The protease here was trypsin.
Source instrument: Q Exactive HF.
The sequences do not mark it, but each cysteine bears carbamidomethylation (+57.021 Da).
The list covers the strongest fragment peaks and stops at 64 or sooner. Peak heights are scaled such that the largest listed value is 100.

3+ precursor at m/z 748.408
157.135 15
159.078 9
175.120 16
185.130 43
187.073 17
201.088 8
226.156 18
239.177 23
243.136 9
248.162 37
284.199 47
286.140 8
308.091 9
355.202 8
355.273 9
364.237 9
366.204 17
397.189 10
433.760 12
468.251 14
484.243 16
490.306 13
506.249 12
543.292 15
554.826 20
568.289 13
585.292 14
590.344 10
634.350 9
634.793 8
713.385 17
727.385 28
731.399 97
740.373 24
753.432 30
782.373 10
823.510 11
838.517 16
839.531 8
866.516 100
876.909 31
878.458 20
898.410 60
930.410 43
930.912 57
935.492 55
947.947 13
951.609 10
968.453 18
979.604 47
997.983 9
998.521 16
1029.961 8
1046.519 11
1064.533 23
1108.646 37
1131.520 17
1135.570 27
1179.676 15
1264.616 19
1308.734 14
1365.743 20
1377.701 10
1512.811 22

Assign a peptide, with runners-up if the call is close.
DAVTRPLIIEAEGFPKEETK - confident

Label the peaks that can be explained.
y2: 248.16
y4: 506.25
y5: 634.35
y6: 731.40
y6^2: 366.20
y8: 935.49
y8^2: 468.25
y9: 1064.53
y10: 1135.57
y10^2: 568.29
y11: 1264.62
y12: 1377.70
b2: 187.07
b3: 286.14
b5: 543.29
b7: 753.43
b8: 866.52
b8^2: 433.76
b9: 979.60
b9^2: 490.31
b10: 1108.65
b10^2: 554.83
b11: 1179.68
b11^2: 590.34
b12: 1308.73
b13: 1365.74
b14: 1512.81
b18^2: 998.52
y6-H2O: 713.39
y9-H2O: 1046.52
a2: 159.08
a8: 838.52
a9: 951.61
int. EA: 201.09
int. PK: 226.16
int. IE: 243.14
int. PKE: 355.20
int. PKEE: 484.24
int. PKEET: 585.29

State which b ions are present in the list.
b2, b3, b5, b7, b8, b9, b10, b11, b12, b13, b14 and b18.